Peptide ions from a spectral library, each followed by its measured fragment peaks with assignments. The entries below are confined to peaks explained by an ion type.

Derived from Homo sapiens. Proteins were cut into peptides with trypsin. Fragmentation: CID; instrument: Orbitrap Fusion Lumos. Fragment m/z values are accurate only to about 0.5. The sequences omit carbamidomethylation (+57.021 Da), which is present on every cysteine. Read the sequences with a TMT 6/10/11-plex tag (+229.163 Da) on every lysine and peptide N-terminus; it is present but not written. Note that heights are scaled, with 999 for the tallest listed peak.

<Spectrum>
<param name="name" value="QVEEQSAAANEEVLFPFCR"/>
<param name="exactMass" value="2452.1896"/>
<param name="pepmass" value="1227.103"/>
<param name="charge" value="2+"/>
<mz>579.4 580.3 586.4 715.4 726.3 727.3 843.6 844.4 930.6 938.6 1001.5 1002.5 1072.6 1143.5 1381.7 1382.6 1452.6 1728.1 1874.9</mz>
<intensity>999 205 297 476 307 309 595 415 351 596 538 204 375 448 431 358 387 366 330</intensity>
<label>"y4" "y4 isotope" "b3" "b4" "y5" "y12^2" "b5" "b5 isotope" "b6" "y7" "b7" "b7 isotope" "b8" "b9" "y11" "y11 isotope" "y12" "b14" "b15"</label>
</Spectrum>
Confidence in the match: high

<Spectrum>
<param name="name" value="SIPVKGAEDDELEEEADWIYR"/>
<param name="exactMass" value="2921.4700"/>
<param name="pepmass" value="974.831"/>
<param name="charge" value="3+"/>
<mz>317.1 621.0 637.4 678.6 736.2 800.6 823.4 857.3 921.5 1134.9 1143.8 1247.4 1304.0 1452.6</mz>
<intensity>154 374 707 862 999 443 158 490 223 148 811 454 158 165</intensity>
<label>"b1" "b8^2" "y4" "b9^2" "b10^2" "b11^2" "y6" "b12^2" "b13^2" "b17-H2O^2 or b17-NH3^2" "b17^2" "y19^2" "y20^2" "y11"</label>
</Spectrum>
Confidence in the match: high

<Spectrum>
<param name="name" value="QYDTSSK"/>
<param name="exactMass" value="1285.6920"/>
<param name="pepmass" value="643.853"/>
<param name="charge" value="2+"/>
<mz>330.2 358.2 376.3 463.3 493.2 521.4 550.4 635.1 636.4 637.3 651.4 652.6 737.4 766.4 824.3 911.4 929.5 930.5</mz>
<intensity>82 263 75 104 58 130 94 403 999 72 886 82 63 243 72 96 729 48</intensity>
<label>"a1" "b1" "y1" "y2" "a2" "b2" "y3" "p-H2O^2" "b3" "b3 isotope" "y4" "y4 isotope" "b4" "y5" "b5" "b6" "y6" "y6 isotope"</label>
</Spectrum>
Confidence in the match: high

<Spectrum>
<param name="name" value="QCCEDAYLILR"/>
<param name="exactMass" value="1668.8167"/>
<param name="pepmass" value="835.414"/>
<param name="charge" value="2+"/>
<mz>358.3 518.3 748.5 749.6 863.6 922.3 923.5 992.6 993.4 1152.6 1156.4 1269.5 1295.7 1312.6 1382.7 1495.7</mz>
<intensity>72 67 924 83 105 999 84 94 269 85 234 226 61 220 112 159</intensity>
<label>"b1" "b2" "y6" "y6 isotope" "y7" "b5" "b5 isotope" "y8" "b6" "y9" "b7" "b8" "y10-NH3" "y10" "b9" "b10"</label>
</Spectrum>
Confidence in the match: high

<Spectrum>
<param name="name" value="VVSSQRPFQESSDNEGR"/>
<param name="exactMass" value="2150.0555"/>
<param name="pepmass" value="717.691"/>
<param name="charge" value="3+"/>
<mz>329.2 444.0 475.2 685.5 694.3 711.5 764.2 839.1 862.8 911.9 960.5 989.2</mz>
<intensity>104 102 260 187 283 76 108 999 118 248 418 153</intensity>
<label>"b1" "b6^2" "y4" "b10-H2O^2" "b10^2" "y12^2" "y7" "b13^2" "y15^2" "y16^2" "b15^2" "b16^2"</label>
</Spectrum>
Confidence in the match: high